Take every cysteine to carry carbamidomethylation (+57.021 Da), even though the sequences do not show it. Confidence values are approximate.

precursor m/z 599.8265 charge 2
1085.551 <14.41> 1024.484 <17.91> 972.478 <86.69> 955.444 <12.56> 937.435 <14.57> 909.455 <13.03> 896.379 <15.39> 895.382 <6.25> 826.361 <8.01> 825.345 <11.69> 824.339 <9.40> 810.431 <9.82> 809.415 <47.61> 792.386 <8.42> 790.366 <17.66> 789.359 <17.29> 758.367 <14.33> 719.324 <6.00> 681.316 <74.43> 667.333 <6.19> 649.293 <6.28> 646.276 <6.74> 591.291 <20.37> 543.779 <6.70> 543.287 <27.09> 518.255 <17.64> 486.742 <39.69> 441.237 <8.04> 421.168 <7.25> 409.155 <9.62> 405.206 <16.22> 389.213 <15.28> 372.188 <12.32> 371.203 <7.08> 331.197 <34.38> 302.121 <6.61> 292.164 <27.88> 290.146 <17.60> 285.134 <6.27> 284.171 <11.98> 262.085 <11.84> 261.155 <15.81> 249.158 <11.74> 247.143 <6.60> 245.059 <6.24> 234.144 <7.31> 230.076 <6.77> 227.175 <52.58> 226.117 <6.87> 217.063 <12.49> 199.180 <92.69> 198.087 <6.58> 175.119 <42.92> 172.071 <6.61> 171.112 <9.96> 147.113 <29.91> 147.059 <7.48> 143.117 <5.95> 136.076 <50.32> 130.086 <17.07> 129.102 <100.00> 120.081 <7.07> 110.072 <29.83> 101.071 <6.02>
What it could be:
1. ILYKYEQNK: firm
Modified residues: none; Calculated mass: 1197.6394 Da; Precursor error: -0.8 ppm; Backbone bonds with an ion: 8 of 8; Protein: Guanine nucleotide-binding protein subunit alpha-11 (Gna11, P21278); Residues: 99-107; Measured neutral mass: 1197.638 Da
Fragment annotation: imm Q at 101.071 | y_1-H2O at 129.102 | y_1-NH3 at 130.086 | imm Y at 136.076 | y_1 at 147.113 | a_2 at 199.180 | b_2 at 227.175 | y_2 at 261.155 | YK internal at 292.164 | y_3-H2O at 371.203 | y_3-NH3 at 372.188 | y_3 at 389.213 | y_6++ at 405.206 | YEQ internal at 421.168 | y_7++ at 486.742 | y_4 at 518.255 | y_8++ at 543.287 | y_5 at 681.316 | y_6-NH3 at 792.386 | y_6 at 809.415 | b_6 at 810.431 | y_7-NH3 at 955.444 | y_7 at 972.478 | y_8 at 1085.551
Probable second peptide in the scan: HFRPELEDR (2+, m/z 599.80): y_1 at 175.119 | b_2 at 285.134 | y_2 at 290.146 | b_3 at 441.237 | b_5 at 667.333 | y_6 at 758.367 | b_7 at 909.455 | b_8 at 1024.484

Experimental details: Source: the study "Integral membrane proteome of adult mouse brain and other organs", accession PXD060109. The sample derives from Mus musculus. Experimental condition: genotype: wild type; material: intestine; extract: integral membrane fraction (carbonate-extracted); time: adult. The protease used was trypsin.